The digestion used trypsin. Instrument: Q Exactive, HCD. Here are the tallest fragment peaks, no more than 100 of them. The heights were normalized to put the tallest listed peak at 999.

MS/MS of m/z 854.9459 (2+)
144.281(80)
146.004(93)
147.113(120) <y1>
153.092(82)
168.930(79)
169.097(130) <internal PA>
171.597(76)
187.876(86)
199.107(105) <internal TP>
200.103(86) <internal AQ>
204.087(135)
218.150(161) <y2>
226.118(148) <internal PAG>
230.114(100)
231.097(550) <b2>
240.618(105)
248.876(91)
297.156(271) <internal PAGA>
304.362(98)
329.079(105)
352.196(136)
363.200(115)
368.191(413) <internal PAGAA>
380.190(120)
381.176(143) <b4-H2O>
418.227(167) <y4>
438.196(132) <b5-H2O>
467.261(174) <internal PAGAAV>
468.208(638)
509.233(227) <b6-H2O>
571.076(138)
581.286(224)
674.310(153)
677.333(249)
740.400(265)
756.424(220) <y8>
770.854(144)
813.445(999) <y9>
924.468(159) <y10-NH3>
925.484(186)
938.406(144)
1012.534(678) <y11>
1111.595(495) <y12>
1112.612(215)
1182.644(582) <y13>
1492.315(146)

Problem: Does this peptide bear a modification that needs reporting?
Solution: Modifications to report: none.

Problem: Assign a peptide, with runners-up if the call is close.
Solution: ETPAGAAVAQGPGLAAEAK
Confidence: secure, 99%